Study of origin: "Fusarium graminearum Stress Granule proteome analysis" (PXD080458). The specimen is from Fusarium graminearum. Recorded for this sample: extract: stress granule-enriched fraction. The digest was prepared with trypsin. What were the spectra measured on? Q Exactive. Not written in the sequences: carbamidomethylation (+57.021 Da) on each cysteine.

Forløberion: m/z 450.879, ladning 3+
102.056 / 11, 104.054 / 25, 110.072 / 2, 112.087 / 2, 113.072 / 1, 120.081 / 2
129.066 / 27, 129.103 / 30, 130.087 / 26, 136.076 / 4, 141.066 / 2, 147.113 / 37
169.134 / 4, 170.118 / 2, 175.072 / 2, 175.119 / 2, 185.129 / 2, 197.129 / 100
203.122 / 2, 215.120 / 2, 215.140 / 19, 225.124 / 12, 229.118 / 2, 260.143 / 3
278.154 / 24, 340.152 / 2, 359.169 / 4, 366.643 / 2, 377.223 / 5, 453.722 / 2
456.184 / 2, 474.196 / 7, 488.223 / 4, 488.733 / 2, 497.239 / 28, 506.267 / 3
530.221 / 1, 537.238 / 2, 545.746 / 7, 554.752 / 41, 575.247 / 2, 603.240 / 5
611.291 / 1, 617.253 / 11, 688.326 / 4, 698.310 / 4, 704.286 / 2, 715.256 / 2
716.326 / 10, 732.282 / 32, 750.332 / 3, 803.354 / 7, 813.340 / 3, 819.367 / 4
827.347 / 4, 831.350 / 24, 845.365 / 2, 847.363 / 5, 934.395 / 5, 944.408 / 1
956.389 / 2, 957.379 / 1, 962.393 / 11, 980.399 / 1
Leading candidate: EIDSRDEEVMK
Confidence: 0.99
Modifications: none; Chemical formula: C54H91N15O23S; Matched intensity: 54%; Taxon: Gibberella zeae
Annotation: 554.752 = y9 2+; 147.113 = y1; 129.103 = y1-H2O; 497.239 = y8 2+; 130.087 = y1-NH3; 104.054 = M immonium; 278.154 = y2; 215.140 = a2; 225.124 = b2-H2O; 102.056 = a1; 716.326 = b6; 545.746 = y9-H2O 2+; 474.196 = int. DSRD; 377.223 = y3; 688.326 = a6; 698.310 = b6-H2O; 359.169 = int. DSR; 827.347 = b7-H2O; 750.332 = y6; 260.143 = y2-H2O; 506.267 = y4; 537.238 = b9 2+; 229.118 = int. ID; 340.152 = b3-H2O; 453.722 = y7 2+; 845.365 = b7; 112.087 = R-NH3 immonium; 530.221 = int. RDEE; 611.291 = y10 2+; 957.379 = b8-NH3